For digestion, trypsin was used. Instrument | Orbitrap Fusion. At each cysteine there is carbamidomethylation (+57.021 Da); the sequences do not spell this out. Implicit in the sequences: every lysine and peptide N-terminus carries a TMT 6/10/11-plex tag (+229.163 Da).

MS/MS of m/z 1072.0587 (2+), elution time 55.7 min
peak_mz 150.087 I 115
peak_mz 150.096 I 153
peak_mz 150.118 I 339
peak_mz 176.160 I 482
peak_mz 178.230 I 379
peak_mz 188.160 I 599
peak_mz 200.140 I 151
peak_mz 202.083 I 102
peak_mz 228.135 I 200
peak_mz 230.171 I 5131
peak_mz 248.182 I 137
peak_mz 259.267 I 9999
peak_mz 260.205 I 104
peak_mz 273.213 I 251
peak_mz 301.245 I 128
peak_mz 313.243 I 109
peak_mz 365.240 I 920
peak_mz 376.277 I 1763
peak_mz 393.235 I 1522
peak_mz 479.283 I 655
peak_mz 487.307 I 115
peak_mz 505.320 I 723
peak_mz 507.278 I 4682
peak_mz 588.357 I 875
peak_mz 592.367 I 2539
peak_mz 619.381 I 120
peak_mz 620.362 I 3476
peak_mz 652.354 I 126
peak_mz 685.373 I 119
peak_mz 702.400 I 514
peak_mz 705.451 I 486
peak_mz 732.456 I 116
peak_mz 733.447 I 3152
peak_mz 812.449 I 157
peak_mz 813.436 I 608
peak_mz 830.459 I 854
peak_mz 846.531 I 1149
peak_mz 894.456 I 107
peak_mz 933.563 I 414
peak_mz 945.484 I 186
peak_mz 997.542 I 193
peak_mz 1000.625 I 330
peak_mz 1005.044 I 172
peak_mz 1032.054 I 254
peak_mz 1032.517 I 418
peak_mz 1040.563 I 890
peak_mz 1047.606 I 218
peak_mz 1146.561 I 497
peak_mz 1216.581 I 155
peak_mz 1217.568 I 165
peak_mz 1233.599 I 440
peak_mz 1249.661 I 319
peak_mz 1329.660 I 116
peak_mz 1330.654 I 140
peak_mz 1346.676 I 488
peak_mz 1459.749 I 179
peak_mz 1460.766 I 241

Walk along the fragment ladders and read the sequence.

Precursor (2+) at m/z 1072.0587: neutral mass 2142.103 Da.

With water plus a proton (19.018) as the starting point, the y ladder from the C-terminus reads:
y1 376.277: +357.259 = K(+229.16)
y2 505.320: +129.043 = E
y3 652.354: +147.034 = M(+15.99)
y5 894.456: +242.102 = a gap that could be N + Q
Going from the last y ion to the whole peptide (MH+): 1248.65 = a gap, not read here

In the b series, reading runs from the N-terminus and begins at a proton (1.007):
b1 393.235: +392.228 = Y with the terminal +229.16
b2 507.278: +114.043 = N
b3 620.362: +113.084 = L/I
b4 733.447: +113.085 = L/I
b5 846.531: +113.084 = L/I
b6 933.563: +87.032 = S
b7 1047.606: +114.043 = N
b9 1249.661: +202.055 = a gap that could be D + S

Putting the steps together: YNLLLSN{202.055}{242.102}M(ox)EK. This is not a full sequence. L stands for leucine or isoleucine, which have the same mass.

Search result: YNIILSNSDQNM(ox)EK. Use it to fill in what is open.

Gap 202.055 -> SD (202.059)
Gap 242.102 -> QN (242.102)
Its calculated mass is 2142.103 Da, and the precursor gives 2142.103.

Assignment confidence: 99%
Explained peaks:
- 200.140: int(NI-CO)
- 202.083: int(SN)
- 228.135: int(NI)
- 230.171: intact tag
- 365.240: a1+
- 376.277: y1+
- 393.235: b1+
- 479.283: a2+
- 487.307: y2-H2O+
- 505.320: y2+
- 507.278: b2+
- 588.357: y3-CH4SO+
- 592.367: a3+
- 620.362: b3+
- 652.354: y3+
- 702.400: y4-CH4SO+
- 705.451: a4+
- 733.447: b4+
- 830.459: y5-CH4SO+
- 846.531: b5+
- 894.456: y5+
- 933.563: b6+
- 945.484: y6-CH4SO+
- 1032.517: y7-CH4SO+
- 1047.606: b7+
- 1146.561: y8-CH4SO+
- 1233.599: y9-CH4SO+
- 1249.661: b9+
- 1346.676: y10-CH4SO+